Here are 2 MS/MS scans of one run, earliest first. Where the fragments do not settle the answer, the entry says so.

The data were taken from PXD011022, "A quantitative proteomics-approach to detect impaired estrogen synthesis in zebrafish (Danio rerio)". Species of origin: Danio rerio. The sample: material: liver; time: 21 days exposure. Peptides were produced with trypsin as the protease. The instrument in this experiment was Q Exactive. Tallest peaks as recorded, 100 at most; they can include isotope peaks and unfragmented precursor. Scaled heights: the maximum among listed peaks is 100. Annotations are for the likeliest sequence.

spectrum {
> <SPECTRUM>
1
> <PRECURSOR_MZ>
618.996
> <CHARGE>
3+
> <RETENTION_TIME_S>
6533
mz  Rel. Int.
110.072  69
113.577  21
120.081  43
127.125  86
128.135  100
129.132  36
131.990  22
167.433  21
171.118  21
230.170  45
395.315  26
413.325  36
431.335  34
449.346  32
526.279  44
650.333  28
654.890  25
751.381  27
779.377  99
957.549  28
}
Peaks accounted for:
| m/z | ion |
|---|---|
| 526.279 | y(4) |
| 650.333 | b(4) |
| 779.377 | b(5) +E |
| 751.381 | a(5) |
| 110.072 | imm H |
| 120.081 | imm F |
| 230.170 | tag ion |
| 127.125 | reporter ion |
| 128.135 | reporter ion |
| 129.132 | reporter ion |
Top candidate: [+229.1629]-EAYGELISHVFFGR via the M+1 peak
Certainty: weak

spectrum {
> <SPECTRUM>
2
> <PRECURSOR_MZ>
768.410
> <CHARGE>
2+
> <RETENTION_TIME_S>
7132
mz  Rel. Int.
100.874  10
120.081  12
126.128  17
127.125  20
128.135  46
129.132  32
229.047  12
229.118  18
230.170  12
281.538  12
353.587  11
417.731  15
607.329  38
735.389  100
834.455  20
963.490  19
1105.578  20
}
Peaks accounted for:
| m/z | ion |
|---|---|
| 607.329 | b(3) +[+229.1629]-FTE |
| 735.389 | b(4) +Q |
| 834.455 | b(5) +V |
| 963.490 | b(6) +E |
| 1105.578 | b(8) +AA |
| 229.118 | internal-VE |
| 120.081 | imm F |
| 230.170 | tag ion |
| 126.128 | reporter ion |
| 127.125 | reporter ion |
| 128.135 | reporter ion |
| 129.132 | reporter ion |
Top candidate: [+229.1629]-FTEQVEAAVEAL
Certainty: strong